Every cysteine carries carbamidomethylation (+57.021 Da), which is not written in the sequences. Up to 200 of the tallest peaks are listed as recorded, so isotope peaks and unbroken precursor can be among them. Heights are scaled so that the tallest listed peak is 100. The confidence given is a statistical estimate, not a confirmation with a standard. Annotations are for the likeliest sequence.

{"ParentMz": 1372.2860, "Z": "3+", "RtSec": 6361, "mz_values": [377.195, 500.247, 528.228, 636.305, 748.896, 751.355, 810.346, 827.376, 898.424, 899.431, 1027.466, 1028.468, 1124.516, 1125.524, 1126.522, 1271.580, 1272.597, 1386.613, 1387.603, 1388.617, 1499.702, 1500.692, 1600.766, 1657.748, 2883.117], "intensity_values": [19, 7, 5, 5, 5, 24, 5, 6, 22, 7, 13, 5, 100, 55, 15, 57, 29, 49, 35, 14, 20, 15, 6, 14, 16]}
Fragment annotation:
377.195	y3 +MAR
751.355	y6 +CTL
1124.516	y9 +PEF
1271.580	y10 +F
636.305	y10^2
1386.613	y11 +D
1499.702	y12 +I
1600.766	y13 +T
1657.748	y14 +G
500.247	b5
827.376	b8 +PTE
898.424	b9 +A
1027.466	b10 +E
810.346	b8-NH3
528.228	PTEAE internal
899.431	b9 M+1
1028.468	b10 M+1
1125.524	y9 M+1
1126.522	y9 M+2
First choice: SLGQNPTEAELQDM[Oxidation]INEVDADGNGTIDFPEFCTLMAR (fairly high, 90%)
Mods: oxidation on M14
Formula: C172H268N46O65S3
Calculated monoisotopic mass: 4113.8242 Da
Precursor mass error: +2.9 ppm
Intensity explained: 79%
Bond coverage: 12 of 36
Protein's organism: Phaeocystis antarctica

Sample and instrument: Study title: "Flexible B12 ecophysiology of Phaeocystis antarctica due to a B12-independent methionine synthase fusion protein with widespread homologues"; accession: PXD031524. Source species: Phaeocystis antarctica. The study examines how the Antarctic haptophyte Phaeocystis antarctica responds to a matrix of iron and vitamin B12 conditions, testing whether it requires B12. Cultures were analysed by label-free shotgun proteomics with proteogenomics, which detected a B12-independent methionine synthase fusion protein (MetE-fusion). Proteins were cut into peptides with trypsin. The instrument used was Q Exactive.